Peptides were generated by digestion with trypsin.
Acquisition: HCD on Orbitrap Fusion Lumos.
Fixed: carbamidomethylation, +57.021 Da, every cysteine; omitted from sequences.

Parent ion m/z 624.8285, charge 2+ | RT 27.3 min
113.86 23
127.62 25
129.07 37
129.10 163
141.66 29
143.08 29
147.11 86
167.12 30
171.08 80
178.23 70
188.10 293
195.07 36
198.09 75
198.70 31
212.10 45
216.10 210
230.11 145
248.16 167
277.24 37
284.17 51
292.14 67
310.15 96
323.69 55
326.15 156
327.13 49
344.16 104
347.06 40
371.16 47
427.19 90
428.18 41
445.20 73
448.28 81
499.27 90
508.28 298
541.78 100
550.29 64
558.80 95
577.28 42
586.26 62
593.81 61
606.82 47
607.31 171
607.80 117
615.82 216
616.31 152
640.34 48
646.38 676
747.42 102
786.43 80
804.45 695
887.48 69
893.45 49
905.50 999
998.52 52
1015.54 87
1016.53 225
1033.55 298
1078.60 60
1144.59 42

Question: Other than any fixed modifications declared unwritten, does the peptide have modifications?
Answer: No.

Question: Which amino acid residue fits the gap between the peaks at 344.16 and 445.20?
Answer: The residue matching the gap of 101.04 is threonine (T), residue mass 101.05.

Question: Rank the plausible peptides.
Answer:
* NTQTGTPTSITK: 0.99

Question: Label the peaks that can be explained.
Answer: y1-18 = 129.10; y1 = 147.11; a2 = 188.10; b2-18 = 198.09; internal TQ-18 = 212.10; b2 = 216.10; internal TQ = 230.11; y2 = 248.16; y6(2+) = 323.69; b3-18 = 326.15; b3-17 = 327.13; b3 = 344.16; b4-18 = 427.19; b4-17 = 428.18; b4 = 445.20; y4 = 448.28; y10-18(2+) = 508.28; y11-18(2+) = 558.80; p-18(2+) = 615.82; p-17(2+) = 616.31; y6 = 646.38; y7 = 747.42; y8-18 = 786.43; y8 = 804.45; y9-18 = 887.48; y9 = 905.50; y10-18 = 1015.54; y10-17 = 1016.53; y10 = 1033.55

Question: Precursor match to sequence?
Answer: With a calculated m/z of 624.8251, the error comes to +5.4 ppm.

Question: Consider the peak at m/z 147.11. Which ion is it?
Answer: The ion observed at m/z 147.11 is y1. It represents the last residue (K), charge 1+.